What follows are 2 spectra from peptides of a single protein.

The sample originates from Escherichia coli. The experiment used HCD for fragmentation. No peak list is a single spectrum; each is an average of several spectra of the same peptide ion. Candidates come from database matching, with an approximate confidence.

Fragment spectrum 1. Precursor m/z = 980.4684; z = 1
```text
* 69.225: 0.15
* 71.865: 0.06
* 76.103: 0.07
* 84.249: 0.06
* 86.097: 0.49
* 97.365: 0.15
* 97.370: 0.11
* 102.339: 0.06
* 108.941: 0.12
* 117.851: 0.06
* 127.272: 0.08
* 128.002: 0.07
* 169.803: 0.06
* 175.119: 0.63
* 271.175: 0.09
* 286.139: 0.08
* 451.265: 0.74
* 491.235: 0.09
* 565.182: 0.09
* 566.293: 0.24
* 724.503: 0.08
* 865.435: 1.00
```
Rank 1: DGLEDYIR (99%)
Peak annotations: 865.435 [y7]; 451.265 [y3]; 175.119 [y1]; 86.097 [immonium L/I]; 566.293 [y4]; 286.139 [b3]

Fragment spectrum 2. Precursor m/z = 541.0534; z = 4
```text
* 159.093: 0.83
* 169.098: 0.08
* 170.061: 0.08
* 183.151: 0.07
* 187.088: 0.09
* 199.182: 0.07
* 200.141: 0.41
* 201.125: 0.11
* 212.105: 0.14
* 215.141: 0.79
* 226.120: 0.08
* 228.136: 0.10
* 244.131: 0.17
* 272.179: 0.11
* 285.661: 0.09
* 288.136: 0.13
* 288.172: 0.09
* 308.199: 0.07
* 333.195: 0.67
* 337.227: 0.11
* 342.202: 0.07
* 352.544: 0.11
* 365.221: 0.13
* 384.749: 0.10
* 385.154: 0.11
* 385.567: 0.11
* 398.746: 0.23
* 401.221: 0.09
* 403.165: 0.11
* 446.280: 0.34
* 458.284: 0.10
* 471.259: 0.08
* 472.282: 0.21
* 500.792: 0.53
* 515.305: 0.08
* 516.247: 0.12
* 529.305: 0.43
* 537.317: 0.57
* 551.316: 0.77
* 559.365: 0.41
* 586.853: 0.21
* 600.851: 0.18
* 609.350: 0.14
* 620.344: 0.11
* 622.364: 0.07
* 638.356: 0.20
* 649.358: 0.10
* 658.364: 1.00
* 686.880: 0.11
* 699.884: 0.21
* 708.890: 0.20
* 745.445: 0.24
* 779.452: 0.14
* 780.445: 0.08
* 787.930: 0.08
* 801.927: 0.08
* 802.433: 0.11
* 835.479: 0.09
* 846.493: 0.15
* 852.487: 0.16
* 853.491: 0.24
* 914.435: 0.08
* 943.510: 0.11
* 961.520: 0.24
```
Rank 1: ARRGELLFGTVDTWLIWK (99%)
Peak annotations: 658.364 [b12++]; 159.093 [immonium W]; 551.316 [b10++]; 333.195 [y2]; 500.792 [b9++]; 559.365 [y4]; 446.280 [y3]; 961.520 [y7]; 745.445 [y5]; 398.746 [b7++]; 472.282 [b8++]; 699.884 [b13-H2O++]; 708.890 [b13++]; 600.851 [b11++]; 846.493 [y6]; 779.452 [b7-NH3]; 288.136 [internal-TW]; 516.247 [internal-DTWL]; 385.154 [internal-DTW-H2O]; 403.165 [internal-DTW]; 802.433 [b14++ isotope]; 201.125 [internal-TV]; 943.510 [y7-H2O]; 649.358 [b12-H2O++]; 285.661 [b5++]; 401.221 [internal-TWL]; 801.927 [b14++]; 780.445 [b7-NH3 isotope]; 342.202 [b6++]

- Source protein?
  Glycerol kinase (glpK, P0A6F3).

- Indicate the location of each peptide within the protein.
  DGLEDYIR (119-126), ARRGELLFGTVDTWLIWK (156-173).

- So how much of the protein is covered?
  The sequence coverage is 26 of 502 residues, equal to 5%.